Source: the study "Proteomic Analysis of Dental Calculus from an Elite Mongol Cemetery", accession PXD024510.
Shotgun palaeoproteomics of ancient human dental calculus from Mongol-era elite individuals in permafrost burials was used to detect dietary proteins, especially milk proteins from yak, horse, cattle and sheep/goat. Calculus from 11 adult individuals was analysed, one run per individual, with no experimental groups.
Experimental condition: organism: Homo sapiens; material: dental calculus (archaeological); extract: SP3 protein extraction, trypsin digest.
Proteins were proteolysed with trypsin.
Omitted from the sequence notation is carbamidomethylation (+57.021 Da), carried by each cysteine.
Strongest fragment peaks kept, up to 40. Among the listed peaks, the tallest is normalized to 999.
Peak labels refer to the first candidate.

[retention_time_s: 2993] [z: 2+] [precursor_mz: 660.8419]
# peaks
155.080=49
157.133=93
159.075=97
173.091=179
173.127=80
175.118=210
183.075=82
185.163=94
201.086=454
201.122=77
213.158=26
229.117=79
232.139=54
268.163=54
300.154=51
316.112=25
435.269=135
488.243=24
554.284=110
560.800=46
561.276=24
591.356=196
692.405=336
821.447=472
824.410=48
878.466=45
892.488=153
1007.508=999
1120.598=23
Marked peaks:
mz,ion
175.12,y1 +R
435.27,y3 +FL
591.36,y5 +GV
692.41,y6 +T
821.45,y7 +E
892.49,y8 +A
1007.51,y9 +D
1120.60,y10 +I
560.80,y10(2+)
201.09,b2 +EA
183.08,b2-H2O
173.09,a2
159.08,int. TG
201.12,int. ID-CO
229.12,int. ID
300.15,int. AID
316.11,int. DAE
Best candidate: EAIDAETGVFLR
How sure: 0.99
PTMs: none
Chemical formula: C58H93N15O20
Monoisotopic mass: 1319.6721 Da
Precursor error: -2.2 ppm
Cleavages seen: 8 of 11
Residues the ladder does not order: E1-A2, G8-V9, F10-L11